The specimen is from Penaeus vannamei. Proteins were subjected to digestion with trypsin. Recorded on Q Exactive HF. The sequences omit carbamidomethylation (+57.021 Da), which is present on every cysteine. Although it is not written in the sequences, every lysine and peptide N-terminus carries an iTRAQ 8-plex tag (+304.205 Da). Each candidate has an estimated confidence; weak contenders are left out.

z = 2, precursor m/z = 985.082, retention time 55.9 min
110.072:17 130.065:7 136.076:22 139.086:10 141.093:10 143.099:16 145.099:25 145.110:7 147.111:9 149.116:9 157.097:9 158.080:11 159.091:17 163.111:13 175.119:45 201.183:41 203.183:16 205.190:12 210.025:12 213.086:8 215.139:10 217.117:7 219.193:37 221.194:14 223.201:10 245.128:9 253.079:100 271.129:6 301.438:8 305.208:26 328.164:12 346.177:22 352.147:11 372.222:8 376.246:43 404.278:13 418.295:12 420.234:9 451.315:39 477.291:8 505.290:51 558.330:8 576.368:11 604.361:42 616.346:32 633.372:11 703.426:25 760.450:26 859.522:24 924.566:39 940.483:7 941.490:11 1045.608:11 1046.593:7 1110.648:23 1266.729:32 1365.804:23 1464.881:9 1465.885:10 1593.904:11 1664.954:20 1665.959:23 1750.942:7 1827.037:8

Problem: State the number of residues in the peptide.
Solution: Its length is 17 residues.

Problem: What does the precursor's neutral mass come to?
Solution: Take the m/z, subtract 1.00728, multiply what remains by 2, and you get 1968.149 Da.

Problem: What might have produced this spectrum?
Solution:
1) AEVVGVWPGLVGGLVGR (high, 99%)

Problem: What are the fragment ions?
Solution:
- 159.091: imm(W)
- 175.119: y1
- 376.246: b1
- 477.291: a2
- 505.290: b2
- 558.330: y6
- 576.368: a3
- 604.361: b3
- 703.426: b4
- 760.450: b5
- 859.522: b6
- 924.566: y10
- 1045.608: b7
- 1110.648: y11
- 1266.729: y13
- 1365.804: y14
- 1464.881: y15
- 1465.885: y15 M+1
- 1593.904: y16